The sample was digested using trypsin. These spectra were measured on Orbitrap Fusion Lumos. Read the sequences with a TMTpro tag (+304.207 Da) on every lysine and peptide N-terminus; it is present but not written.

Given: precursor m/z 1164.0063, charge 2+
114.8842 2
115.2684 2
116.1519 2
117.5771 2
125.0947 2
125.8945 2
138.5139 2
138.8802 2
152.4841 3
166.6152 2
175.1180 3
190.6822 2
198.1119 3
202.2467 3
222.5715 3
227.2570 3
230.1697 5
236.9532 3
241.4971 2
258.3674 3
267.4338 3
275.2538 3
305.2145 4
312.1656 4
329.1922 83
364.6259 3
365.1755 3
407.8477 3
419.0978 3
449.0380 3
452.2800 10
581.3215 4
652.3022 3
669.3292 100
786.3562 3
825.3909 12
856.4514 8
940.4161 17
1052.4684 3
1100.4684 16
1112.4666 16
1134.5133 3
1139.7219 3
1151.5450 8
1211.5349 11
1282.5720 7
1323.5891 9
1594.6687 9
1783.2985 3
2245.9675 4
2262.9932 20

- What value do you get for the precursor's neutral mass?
  It is 2325.998 Da, since (m/z − 1.00728) × 2 gives that value.

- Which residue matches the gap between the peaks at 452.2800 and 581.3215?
  Measured gap 129.0415 versus residue mass 129.0426: a match to glutamate (E).

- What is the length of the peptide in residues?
  Length: 18 residues.

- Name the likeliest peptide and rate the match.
  FEEDDGDVAM(ox)NDPQDGPR, confident, 99%

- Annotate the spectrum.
  175.1180 -> y1 +R, 329.1922 -> y3 +GP, 669.3292 -> y6 +PQD, 452.2800 -> b1 +F, 581.3215 -> b2 +E, 825.3909 -> b4 +ED, 940.4161 -> b5 +D, 1112.4666 -> b7 +GD, 1211.5349 -> b8 +V, 1282.5720 -> b9 +A, 312.1656 -> y3-NH3, 652.3022 -> y6-NH3, 1052.4684 -> y10-CH4SO, 1151.5450 -> y11-CH4SO, 1323.5891 -> y13-CH4SO, 1594.6687 -> b12-CH4SO, 305.2145 -> whole tag

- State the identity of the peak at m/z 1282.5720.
  The ion b9 accounts for m/z 1282.5720: the first 9 residues (FEEDDGDVA), charge 1+.